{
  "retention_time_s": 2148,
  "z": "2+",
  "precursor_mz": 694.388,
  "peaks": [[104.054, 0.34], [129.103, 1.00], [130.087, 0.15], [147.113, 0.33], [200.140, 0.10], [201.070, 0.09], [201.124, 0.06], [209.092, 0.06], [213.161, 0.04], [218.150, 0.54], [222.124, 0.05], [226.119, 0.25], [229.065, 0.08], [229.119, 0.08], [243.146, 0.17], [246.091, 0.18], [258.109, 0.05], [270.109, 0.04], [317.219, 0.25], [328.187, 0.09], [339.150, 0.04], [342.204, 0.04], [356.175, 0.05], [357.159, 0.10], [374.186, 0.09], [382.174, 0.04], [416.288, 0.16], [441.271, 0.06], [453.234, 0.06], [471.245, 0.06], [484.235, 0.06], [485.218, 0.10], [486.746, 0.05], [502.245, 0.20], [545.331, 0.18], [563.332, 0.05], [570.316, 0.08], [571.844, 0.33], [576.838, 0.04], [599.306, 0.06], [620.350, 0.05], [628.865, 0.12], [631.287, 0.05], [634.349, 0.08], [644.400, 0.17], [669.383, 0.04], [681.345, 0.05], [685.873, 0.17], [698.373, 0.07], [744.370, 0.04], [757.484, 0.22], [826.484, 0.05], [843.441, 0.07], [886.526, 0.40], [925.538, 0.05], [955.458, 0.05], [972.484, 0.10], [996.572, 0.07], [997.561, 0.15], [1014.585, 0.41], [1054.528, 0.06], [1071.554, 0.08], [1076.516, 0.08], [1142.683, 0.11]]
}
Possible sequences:
#1 MNKQELVN[+0.9840]IVAK (80%)
#2 something unlisted (20%)
Observed mass: 1386.761 Da
Assigned peaks: 104.054 (imm. M), 129.103 (y1-18), 130.087 (y1-17), 147.113 (y1), 200.140 (y2-18), 201.124 (y2-17), 213.161 (int. LV), 218.150 (y2), 229.065 (b2-17), 229.119 (int. N[+0.9840]I), 243.146 (int. NK), 246.091 (b2), 258.109 (int. QE), 317.219 (y3), 328.187 (int. LVN[+0.9840]), 342.204 (int. ELV), 356.175 (b3-18), 357.159 (b3-17), 374.186 (b3), 441.271 (int. LVN[+0.9840]I), 484.235 (b4-18), 485.218 (b4-17), 502.245 (b4), 545.331 (y5), 563.332 (y10-17^2+), 571.844 (y10^2+), 620.350 (y11-17^2+), 628.865 (y11^2+), 631.287 (b5), 644.400 (y6), 685.873 (precursor-17^2+), 744.370 (b6), 757.484 (y7), 843.441 (b7), 886.526 (y8), 996.572 (y9-18), 997.561 (y9-17), 1014.585 (y9), 1054.528 (b9-17), 1071.554 (b9), 1142.683 (y10)

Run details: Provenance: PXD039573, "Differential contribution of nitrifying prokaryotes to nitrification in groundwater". The sample: material: groundwater filter biomass (0.2 µm); setting: karstic carbonate rock aquifer groundwater; extract: phenol-chloroform protein extract, in-gel tryptic digest. Proteins were digested with trypsin. Measured on Q Exactive HF (HCD).